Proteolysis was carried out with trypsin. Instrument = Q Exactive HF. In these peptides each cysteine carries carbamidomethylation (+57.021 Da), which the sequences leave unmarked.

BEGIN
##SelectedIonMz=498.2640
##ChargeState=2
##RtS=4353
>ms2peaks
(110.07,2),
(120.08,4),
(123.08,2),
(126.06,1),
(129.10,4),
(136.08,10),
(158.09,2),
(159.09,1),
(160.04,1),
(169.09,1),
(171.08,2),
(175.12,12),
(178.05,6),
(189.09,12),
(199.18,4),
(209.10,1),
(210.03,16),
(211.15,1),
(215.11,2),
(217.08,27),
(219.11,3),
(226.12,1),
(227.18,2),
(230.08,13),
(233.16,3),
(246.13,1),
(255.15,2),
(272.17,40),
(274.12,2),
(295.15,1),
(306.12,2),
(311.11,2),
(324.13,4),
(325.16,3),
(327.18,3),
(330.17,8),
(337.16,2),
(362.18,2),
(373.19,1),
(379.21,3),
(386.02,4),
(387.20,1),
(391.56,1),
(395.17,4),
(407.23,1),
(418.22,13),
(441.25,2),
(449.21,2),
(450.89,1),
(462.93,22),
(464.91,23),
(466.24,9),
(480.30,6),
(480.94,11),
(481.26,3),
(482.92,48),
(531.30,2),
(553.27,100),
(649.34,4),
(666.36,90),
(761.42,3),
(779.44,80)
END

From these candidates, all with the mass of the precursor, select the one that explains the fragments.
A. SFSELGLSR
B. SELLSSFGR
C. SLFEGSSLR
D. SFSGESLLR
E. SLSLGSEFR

B, i.e. SELLSSFGR. For the b and y ions, the match counts are 2 for A, 8 for B, 1 for C, 2 for D and 1 for E.

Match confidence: 90%
Peak identities: 120.08 -> immonium F | 158.09 -> y(1)-NH3 | 175.12 -> y(1) | 189.09 -> a(2) | 199.18 -> LL-CO internal | 215.11 -> y(2)-NH3 | 217.08 -> b(2) | 227.18 -> LL internal | 330.17 -> b(3) | 362.18 -> y(3)-NH3 | 379.21 -> y(3) | 449.21 -> y(4)-NH3 | 466.24 -> y(4) | 553.27 -> y(5) | 666.36 -> y(6) | 761.42 -> y(7)-H2O | 779.44 -> y(7)